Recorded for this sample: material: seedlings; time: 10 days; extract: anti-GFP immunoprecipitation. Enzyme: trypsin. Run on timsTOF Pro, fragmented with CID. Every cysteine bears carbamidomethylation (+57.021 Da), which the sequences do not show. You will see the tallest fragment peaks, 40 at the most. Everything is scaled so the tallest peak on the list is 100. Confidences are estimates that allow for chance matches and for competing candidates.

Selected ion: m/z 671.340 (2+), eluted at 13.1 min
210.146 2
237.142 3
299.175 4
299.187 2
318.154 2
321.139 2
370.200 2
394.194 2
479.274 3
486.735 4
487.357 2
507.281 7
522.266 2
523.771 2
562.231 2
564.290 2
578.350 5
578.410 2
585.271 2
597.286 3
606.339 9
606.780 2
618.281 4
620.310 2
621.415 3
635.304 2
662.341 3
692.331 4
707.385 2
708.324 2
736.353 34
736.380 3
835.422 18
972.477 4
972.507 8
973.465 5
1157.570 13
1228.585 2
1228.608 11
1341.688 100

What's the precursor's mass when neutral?
The value is 1340.665 Da, the product of (m/z − 1.00728) and 2.

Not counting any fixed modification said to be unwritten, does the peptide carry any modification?
The answer is no.

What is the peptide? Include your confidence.
  LANAHVTATCGAR 99%

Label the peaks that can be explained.
- precursor, 1341.688
- y7, 736.353
- y8, 835.422
- y11, 1157.570
- b6, 606.339
- b5, 507.281
- a6, 578.350
- y9++, 486.735
- y9, 972.477
- y6-NH3, 618.281
- b3, 299.175
- precursor-H2O++, 662.341
- y10++, 522.266
- b7, 707.385
- y6, 635.304
- y6++, 318.154
- y12, 1228.585

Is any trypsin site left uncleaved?
None present.